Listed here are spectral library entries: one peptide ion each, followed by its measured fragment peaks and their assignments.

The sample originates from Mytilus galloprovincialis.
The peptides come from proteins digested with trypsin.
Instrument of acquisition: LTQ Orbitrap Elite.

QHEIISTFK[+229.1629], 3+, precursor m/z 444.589
101.071 6 a1
110.071 10 Imm-H
116.071 4
120.081 59 Imm-F
154.098 16
155.082 17
157.134 10
161.093 3
172.108 21
176.082 4
182.093 23
183.077 3
185.128 4
186.092 2
197.129 2
200.103 10
215.139 4
220.119 12
221.103 16
221.129 4
221.161 4
230.170 33 intact tag
231.089 3
231.628 3
245.182 7
248.114 26 b2-H2O
248.182 3
249.098 56 b2-NH3
251.248 24
253.242 50
255.249 19
255.261 24
256.166 3
257.256 15
257.268 17
259.262 16
259.275 14
266.125 28 b2
267.109 7 internal HE
268.166 4
272.139 4
283.264 7
295.104 5
295.180 5
295.193 6
296.160 14
313.188 4
315.260 3
330.270 2
343.255 2
345.197 2
349.162 3
350.146 6
360.130 2
362.183 2 internal HEI-H2O
366.214 6
367.199 2
374.262 2
376.276 100 y1
377.157 25 b3-H2O
378.141 52 b3-NH3
380.193 5 internal HEI
386.259 2
391.287 50
395.167 49 b3
408.190 4
408.277 3
435.796 2
462.247 3
463.231 11
475.344 3
490.241 10 b4-H2O
491.227 4 b4-NH3
504.371 35
508.251 12 b4
522.338 1
523.344 52 y2
532.796 2
570.441 2
575.408 43
595.283 2
603.333 2
621.337 2 b5
624.391 10 y3
656.845 2
668.989 2
675.403 27
688.492 18
690.357 2 b6-H2O
711.424 7 y4
749.538 2
751.652 2
759.530 7
803.787 2
865.297 2
973.109 2
1011.316 2
1029.872 2
1072.040 2
1318.336 2
Confidence: 0.99

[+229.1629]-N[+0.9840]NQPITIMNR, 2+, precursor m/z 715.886
104.052 5 Imm-M
110.071 14
112.087 7 Imm-R-NH3
115.086 3
116.070 3
120.081 3
136.076 5
138.055 3
143.118 3
158.093 8 y1-NH3
169.134 3
173.150 6
175.119 31 y1
176.160 5
183.149 12
186.153 8
187.145 7
188.160 10
202.084 8
211.144 5
215.139 9
216.114 2
229.167 6
230.114 2
230.171 91 intact tag
243.109 8
246.091 4
247.197 3
248.181 32
251.247 100
253.242 63
253.255 84
255.109 3
255.261 80
257.255 73
259.262 72
259.275 84
269.843 3
272.136 12 y2-NH3
273.213 31
286.797 2
287.192 3
289.162 7 y2
294.181 11 internal PIT-H2O
312.192 19 internal PIT
315.259 3
330.271 3
340.161 3 internal NQP
344.214 4
345.198 66 b1
362.224 3
367.189 2
376.276 9
386.149 4
403.177 8 y3-NH3
407.267 4
413.521 3
420.202 5 y3
423.224 3
425.276 5 internal PITI
445.779 13
459.240 16 b2
459.645 3
473.326 4
476.265 8
533.287 7 y4
556.316 3 internal PITIM
559.305 13 a3
579.329 3
587.299 54 b3
587.370 3
602.298 6
602.891 2
609.135 3
632.989 2
634.333 4 y5
693.379 3
707.439 3
733.285 3
747.417 4 y6
769.437 5 a5
784.711 2
797.434 9 b5
844.472 21 y7
870.486 3 a6
880.469 8 b6-H2O
891.298 3
898.483 14 b6
993.554 3 b7-H2O
1069.540 7 y9-NH3
1086.572 65 y9
1112.546 8
1152.009 4
1201.601 11
1256.612 8
1258.597 3
1272.629 18
1275.641 21
1405.185 5
1441.880 4
Confidence: 0.99

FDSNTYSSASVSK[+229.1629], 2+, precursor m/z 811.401
115.050 5
118.032 10
120.081 63 Imm-F
136.076 25 Imm-Y
153.066 5
157.060 12
170.093 7
171.076 8
173.150 6
175.072 12
175.119 26
176.107 14
176.160 9
188.160 7
191.119 8
198.088 17
202.082 18
203.066 10
216.081 11
217.097 12
228.098 10
230.170 73 intact tag
231.113 6
235.108 30 a2
237.123 19
247.109 5
253.242 55
253.254 82
254.078 5
255.248 41
255.261 56
259.262 49
259.274 74
263.103 46 b2
265.119 6
268.093 10
285.119 23 internal SNT-H2O
286.103 6
289.207 6
299.099 8 internal DSN-H2O
303.130 19 internal SNT
315.097 5
317.110 6 internal DSN
318.148 61
320.123 5
332.124 10 b3-H2O
334.140 12
342.215 8
350.136 11 b3
353.150 9
373.257 21
375.198 5
376.276 36 y1
381.145 11
382.136 9
400.147 26
418.158 11 internal DSNT
421.173 6
431.189 18
442.278 6
462.306 9
463.308 100 y2
468.177 6
488.284 5
536.198 7
562.376 36 y3
594.794 8
640.305 10
649.409 51 y4
683.268 7
696.356 5
720.443 37 y5
769.365 17
774.781 6
787.374 7
789.467 7 y6-H2O
794.948 5
807.478 47 y6
816.791 7
823.577 6
825.426 7
876.491 9 y7-H2O
886.443 7
894.509 60 y7
967.481 6
983.481 13
986.496 7
1057.573 24 y8
1081.209 6
1105.932 5
1141.617 73
1142.602 5
1159.617 6
1215.829 6
1221.711 6
1308.553 6
1316.353 7
1523.585 6
1564.379 6
1633.657 7
Confidence: 0.99

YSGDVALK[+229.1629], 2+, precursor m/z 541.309
118.050 2
136.075 100 Imm-Y
143.118 2 internal VA-CO
145.061 5 internal SG
147.044 1
171.113 1 internal VA
173.056 2 internal GD
178.086 10
187.108 7 internal DV-CO
188.104 2
189.087 2
190.123 3
205.098 1
207.113 2
215.102 2 internal DV
216.066 2
223.108 26 a2
226.118 1
230.170 26 intact tag
233.092 7 b2-H2O
237.090 4
251.060 2
251.103 12 b2
251.248 10
253.242 35
255.249 11
255.261 13
257.267 15
259.262 17
259.274 15
260.088 26 internal SGD
270.072 2
272.124 5 internal GDV
277.154 2
279.055 1
286.104 1
286.140 1 internal DVA
290.113 6 b3-H2O
308.125 2 b3
313.243 2
330.270 1
331.125 2
331.161 5
359.155 3 internal SGDV
375.273 1
376.276 43 y1
378.130 2
402.199 1
405.140 1 b4-H2O
423.151 7 b4
430.194 1
449.165 1
489.360 34 y2
494.224 1
539.339 2
559.394 1
560.397 48 y3
659.465 12 y4
774.492 3 y5
831.512 5 y6
918.547 5 y7
Confidence: 0.99

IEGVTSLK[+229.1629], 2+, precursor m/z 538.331
102.055 7 Imm-E
110.071 8
116.070 2
120.080 4
136.075 2
158.092 4
161.092 4
169.061 8
171.076 5
173.129 5
173.149 4
175.119 13
183.113 3
186.153 4
187.071 20
187.144 2
188.159 6
189.087 4
197.128 3
201.123 6
213.135 1
215.139 58 a2
229.167 2
230.170 62 intact tag
232.140 4
240.134 13 internal GVT-H2O
243.134 68 b2
248.181 2
253.241 57
253.254 100
255.248 43
255.261 48
257.267 54
258.144 11 internal GVT
259.139 5
261.268 58
268.129 3 internal EGV-H2O
270.145 1
276.166 50
282.144 2 b3-H2O
284.160 1
286.139 4 internal EGV
287.191 3
300.155 58 b3
303.222 3
309.155 2
313.186 6
313.244 1
327.166 2
330.269 2
331.218 11
331.254 2
351.165 3
351.311 4
359.212 10
359.250 1 y1-NH3
369.177 6
371.228 5
374.167 2
375.273 2
376.275 79 y1
377.238 2
391.193 2
416.307 2
422.259 1
438.198 2
444.300 6
451.257 2
472.297 3
475.343 5
489.359 43 y2
504.276 1
510.295 1
545.348 3
558.379 4 y3-H2O
573.344 15
576.391 63 y3
601.339 14
604.387 2
619.364 3
633.414 4
659.429 5 y4-H2O
677.438 87 y4
687.426 2
700.406 3
717.466 3
718.416 1
729.472 1
776.508 4 y5
801.456 8
809.910 1
833.530 23 y6
845.516 3
855.442 1
917.549 5
918.549 10
921.561 4
944.571 3
962.569 8 y7
1075.672 11
Confidence: 0.99